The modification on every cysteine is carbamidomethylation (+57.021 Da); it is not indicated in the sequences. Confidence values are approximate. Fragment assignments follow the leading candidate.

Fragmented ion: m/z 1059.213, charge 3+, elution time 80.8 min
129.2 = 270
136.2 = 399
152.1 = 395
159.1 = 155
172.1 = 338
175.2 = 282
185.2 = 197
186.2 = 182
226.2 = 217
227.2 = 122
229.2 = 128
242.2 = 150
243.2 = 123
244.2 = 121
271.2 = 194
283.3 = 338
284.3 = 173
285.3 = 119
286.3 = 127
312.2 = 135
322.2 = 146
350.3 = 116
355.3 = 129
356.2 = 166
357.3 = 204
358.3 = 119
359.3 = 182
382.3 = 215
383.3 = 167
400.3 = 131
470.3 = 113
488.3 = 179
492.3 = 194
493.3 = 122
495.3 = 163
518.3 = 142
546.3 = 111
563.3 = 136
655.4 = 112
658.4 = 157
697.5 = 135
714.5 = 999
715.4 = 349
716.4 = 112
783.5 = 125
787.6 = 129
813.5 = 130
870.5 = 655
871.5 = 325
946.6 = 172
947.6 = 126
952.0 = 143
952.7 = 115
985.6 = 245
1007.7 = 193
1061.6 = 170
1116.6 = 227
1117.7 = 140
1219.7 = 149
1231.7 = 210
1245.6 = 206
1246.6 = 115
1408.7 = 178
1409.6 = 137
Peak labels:
175.2 y1
359.3 y3
488.3 y4
714.5 y6
813.5 y7
870.5 y8
985.6 y9
1116.6 y10
1245.6 y11
1408.7 y12
952.0 y17²⁺
172.1 b2
271.2 b3
400.3 b4
563.3 b5
1231.7 b22²⁺
229.2 y2-NH3
470.3 y4-H2O
546.3 b5-NH3
136.2 immonium Y
159.1 immonium W
715.4 y6 13C
871.5 y8 13C
1246.6 y11 13C
1409.6 y12 13C
Ranked matches:
1. GNVEYWVALIQPGKVLYEMDGVPEELAR - firm
Modifications: none
Chemical formula: C145H223N35O43S
Monoisotopic mass: 3174.6060 Da
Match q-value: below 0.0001
Measured neutral mass: 3174.617 Da
Residues the ladder does not order: G1-N2, W6-Q11, P12-L16, P23-E24, L26-A27

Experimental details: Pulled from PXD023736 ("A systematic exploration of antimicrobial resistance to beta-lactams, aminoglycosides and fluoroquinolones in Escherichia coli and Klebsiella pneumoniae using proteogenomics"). Species: Escherichia coli. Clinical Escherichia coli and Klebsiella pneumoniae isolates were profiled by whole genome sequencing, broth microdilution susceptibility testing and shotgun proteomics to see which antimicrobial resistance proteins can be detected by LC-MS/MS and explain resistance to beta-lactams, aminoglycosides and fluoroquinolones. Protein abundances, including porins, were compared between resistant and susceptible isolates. Experimental condition: material: cell pellet; medium: Mueller-Hinton II broth; time: overnight culture. The digest was prepared with trypsin. For these measurements the instrument was Orbitrap Fusion Lumos and fragmentation was done by HCD. Fragment tolerance: 0.5 m/z.